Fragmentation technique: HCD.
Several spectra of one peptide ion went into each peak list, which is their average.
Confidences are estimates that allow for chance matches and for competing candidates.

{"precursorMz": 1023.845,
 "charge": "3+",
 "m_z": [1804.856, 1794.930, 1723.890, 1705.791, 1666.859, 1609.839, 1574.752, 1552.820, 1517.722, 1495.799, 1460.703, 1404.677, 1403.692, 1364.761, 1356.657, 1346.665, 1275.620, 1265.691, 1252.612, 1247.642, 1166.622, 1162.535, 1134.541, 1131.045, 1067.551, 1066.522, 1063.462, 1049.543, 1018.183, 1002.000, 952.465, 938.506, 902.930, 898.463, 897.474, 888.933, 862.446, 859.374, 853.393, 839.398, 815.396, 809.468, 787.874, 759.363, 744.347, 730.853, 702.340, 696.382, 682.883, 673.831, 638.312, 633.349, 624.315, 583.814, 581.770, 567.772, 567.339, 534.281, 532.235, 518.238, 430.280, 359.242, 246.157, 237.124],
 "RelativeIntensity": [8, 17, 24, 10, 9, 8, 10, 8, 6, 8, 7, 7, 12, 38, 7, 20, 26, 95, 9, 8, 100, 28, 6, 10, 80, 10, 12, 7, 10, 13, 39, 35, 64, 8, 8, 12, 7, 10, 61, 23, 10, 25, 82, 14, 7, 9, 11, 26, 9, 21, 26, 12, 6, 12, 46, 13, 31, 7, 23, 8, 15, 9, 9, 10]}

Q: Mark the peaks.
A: 246.157 y2+ +AR | 359.242 y3+ +L | 430.280 y4+ +A | 567.339 y5+ +H | 696.382 y6+ +E | 809.468 y7+ +L | 938.506 y8+ +E | 1067.551 y9+ +E | 534.281 y9++ | 1166.622 y10+ +V | 583.814 y10++ | 1265.691 y11+ +V | 633.349 y11++ | 1364.761 y12+ +V | 682.883 y12++ | 1495.799 y13+ +M | 1552.820 y14+ +G | 1609.839 y15+ +G | 1666.859 y16+ +G | 1723.890 y17+ +G | 862.446 y17++ | 1794.930 y18+ +A | 897.474 y26+++ | 744.347 b6+ | 859.374 b7+ +D | 1063.462 b9+ +GF | 532.235 b9++ | 1162.535 b10+ +V | 581.770 b10++ | 1275.620 b11+ +I | 638.312 b11++ | 1346.665 b12+ +A | 673.831 b12++ | 702.340 b13++ +G | 1460.703 b14+ +G | 730.853 b14++ | 1517.722 b15+ +G | 759.363 b15++ | 1574.752 b16+ +G | 787.874 b16++ | 1705.791 b17+ +M | 853.393 b17++ | 1804.856 b18+ +V | 902.930 b18++ | 952.465 b19++ +V | 1002.000 b20++ +V | 1066.522 b21++ +E | 1131.045 b22++ +E | 1049.543 y9-H2O+ | 237.124 a2+ | 1134.541 a10+ | 1018.183 parent-NH3+++

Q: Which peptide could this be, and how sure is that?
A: TYDAHRDGFVIAGGGGMVVVEELEHALAR, probability 0.99